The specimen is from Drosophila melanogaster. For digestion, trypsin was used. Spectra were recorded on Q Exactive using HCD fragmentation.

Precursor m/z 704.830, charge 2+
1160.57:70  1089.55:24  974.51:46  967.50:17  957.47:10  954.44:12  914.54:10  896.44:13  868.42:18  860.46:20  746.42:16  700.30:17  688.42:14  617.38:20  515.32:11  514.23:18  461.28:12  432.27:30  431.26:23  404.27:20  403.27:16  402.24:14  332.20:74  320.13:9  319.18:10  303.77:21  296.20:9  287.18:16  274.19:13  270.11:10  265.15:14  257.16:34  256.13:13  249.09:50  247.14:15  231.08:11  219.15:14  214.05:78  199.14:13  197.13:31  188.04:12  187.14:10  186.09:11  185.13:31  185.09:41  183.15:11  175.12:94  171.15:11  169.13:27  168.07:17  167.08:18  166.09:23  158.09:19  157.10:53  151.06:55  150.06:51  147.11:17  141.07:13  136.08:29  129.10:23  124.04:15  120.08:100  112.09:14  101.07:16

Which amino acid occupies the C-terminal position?
Phenylalanine (F)

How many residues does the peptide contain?
Length: 12 residues.

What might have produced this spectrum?
1. TM(+15.99)ADNNERPVVF (0.99)

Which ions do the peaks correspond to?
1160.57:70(y10)  1089.55:24(y9)  974.51:46(y8)  967.50:17(?)  957.47:10(y8-NH3)  954.44:12(?)  914.54:10(?)  896.44:13(?)  868.42:18(?)  860.46:20(y7)  746.42:16(y6)  700.30:17(?)  688.42:14(?)  617.38:20(y5)  515.32:11(?)  514.23:18(int. NNER)  461.28:12(y4)  432.27:30(?)  431.26:23(?)  404.27:20(?)  403.27:16(?)  402.24:14(?)  332.20:74(?)  320.13:9(b3)  319.18:10(?)  303.77:21(?)  296.20:9(int. PVV)  287.18:16(?)  274.19:13(?)  270.11:10(?)  265.15:14(y2)  257.16:34(?)  256.13:13(b3-CH4SO)  249.09:50(b2)  247.14:15(y2-H2O)  231.08:11(b2-H2O)  219.15:14(?)  214.05:78(?)  199.14:13(?)  197.13:31(?)  188.04:12(?)  187.14:10(?)  186.09:11(?)  185.13:31(?)  185.09:41(b2-CH4SO)  183.15:11(?)  175.12:94(?)  171.15:11(?)  169.13:27(?)  168.07:17(?)  167.08:18(?)  166.09:23(y1)  158.09:19(?)  157.10:53(?)  151.06:55(?)  150.06:51(?)  147.11:17(?)  141.07:13(?)  136.08:29(?)  129.10:23(?)  124.04:15(?)  120.08:100(F immonium)  112.09:14(R-NH3 immonium)  101.07:16(?)

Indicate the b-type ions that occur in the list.
b2 and b3.

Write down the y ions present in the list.
y1, y2, y4, y5, y6, y7, y8, y9 and y10.